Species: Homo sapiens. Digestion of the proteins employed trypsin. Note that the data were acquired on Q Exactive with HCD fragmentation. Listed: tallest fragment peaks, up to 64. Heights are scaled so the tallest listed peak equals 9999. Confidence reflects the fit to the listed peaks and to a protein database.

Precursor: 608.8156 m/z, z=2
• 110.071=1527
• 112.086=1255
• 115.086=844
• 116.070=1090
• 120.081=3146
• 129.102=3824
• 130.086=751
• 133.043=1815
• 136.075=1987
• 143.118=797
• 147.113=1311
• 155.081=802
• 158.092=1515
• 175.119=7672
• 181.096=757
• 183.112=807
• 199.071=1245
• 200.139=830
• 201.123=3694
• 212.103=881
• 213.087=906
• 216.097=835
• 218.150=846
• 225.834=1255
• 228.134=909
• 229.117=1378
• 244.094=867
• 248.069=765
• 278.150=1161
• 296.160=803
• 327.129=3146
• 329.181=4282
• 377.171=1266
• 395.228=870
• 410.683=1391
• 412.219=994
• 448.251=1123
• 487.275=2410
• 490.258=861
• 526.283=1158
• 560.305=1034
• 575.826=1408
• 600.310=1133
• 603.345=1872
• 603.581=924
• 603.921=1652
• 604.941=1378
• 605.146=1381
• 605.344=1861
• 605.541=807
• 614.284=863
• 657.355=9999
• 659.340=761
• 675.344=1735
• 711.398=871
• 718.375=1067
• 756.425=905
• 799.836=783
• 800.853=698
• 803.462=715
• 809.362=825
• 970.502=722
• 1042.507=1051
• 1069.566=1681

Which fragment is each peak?
y1 = 175.119 | y3 = 377.171 | y4 = 490.258 | y5 = 603.345 | y6 = 718.375 | y8 2+ = 487.275 | b2 = 244.094 | b5 = 614.284 | b9 = 1042.507 | y1-NH3 = 158.092 | b7-NH3 2+ = 412.219 | a2 = 216.097 | precursor-NH3 2+ = 600.310 | immonium R-NH3 = 112.086

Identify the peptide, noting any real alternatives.
NEVRDLISDR (prob. 99%)

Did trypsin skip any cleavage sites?
Uncut after R4; total 1.

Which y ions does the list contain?
y1, y3, y4, y5, y6 and y8.

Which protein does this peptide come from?
AT-rich interactive domain-containing protein 2 (ARID2, Q68CP9), residues 244 to 253.

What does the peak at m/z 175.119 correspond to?
At m/z 175.119: y1, corresponding to the last residue (R), charge 1+.